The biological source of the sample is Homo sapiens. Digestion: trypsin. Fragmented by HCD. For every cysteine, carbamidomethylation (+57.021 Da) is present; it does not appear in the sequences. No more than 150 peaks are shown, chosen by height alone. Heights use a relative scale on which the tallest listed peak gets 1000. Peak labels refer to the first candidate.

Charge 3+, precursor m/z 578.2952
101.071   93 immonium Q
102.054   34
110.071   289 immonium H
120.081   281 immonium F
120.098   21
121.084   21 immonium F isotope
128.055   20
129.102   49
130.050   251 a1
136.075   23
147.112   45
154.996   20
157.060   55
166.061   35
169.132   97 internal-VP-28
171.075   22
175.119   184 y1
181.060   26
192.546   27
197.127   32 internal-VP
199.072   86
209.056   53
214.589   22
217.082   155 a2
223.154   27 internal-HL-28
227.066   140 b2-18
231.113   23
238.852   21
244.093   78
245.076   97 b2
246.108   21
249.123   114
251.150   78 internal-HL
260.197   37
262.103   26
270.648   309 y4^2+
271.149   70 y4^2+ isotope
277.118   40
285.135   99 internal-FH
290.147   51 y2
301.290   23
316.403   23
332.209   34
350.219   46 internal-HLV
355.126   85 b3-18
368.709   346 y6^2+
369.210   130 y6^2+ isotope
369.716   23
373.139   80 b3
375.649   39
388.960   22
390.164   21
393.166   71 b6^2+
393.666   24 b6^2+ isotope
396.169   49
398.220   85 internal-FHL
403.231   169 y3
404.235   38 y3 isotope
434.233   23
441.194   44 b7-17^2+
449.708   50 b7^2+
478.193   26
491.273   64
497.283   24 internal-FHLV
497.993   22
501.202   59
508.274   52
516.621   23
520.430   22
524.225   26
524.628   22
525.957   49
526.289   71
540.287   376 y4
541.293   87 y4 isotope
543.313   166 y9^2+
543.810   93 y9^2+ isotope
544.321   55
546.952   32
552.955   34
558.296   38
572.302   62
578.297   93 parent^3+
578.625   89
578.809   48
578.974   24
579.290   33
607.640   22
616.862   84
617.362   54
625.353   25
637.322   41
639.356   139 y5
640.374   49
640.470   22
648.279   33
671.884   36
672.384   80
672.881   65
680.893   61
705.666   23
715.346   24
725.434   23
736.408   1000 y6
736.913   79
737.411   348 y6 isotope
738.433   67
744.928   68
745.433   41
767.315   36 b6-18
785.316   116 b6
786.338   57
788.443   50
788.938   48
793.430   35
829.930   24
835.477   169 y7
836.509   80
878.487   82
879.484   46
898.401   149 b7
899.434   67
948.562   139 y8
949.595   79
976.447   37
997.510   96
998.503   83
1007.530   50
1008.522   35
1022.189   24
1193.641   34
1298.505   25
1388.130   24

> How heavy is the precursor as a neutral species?
Take the m/z, subtract 1.00728, multiply what remains by 3, and you get 1731.864 Da.

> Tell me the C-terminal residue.
Residue: arginine (R).

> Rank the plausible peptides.
1) [Acetyl]-DSQQFHLVPVHLDR, firm, 99%

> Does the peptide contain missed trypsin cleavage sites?
None were missed.

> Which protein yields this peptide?
Ribonuclease 7 (RNASE7, Q9H1E1), residues 141 to 154.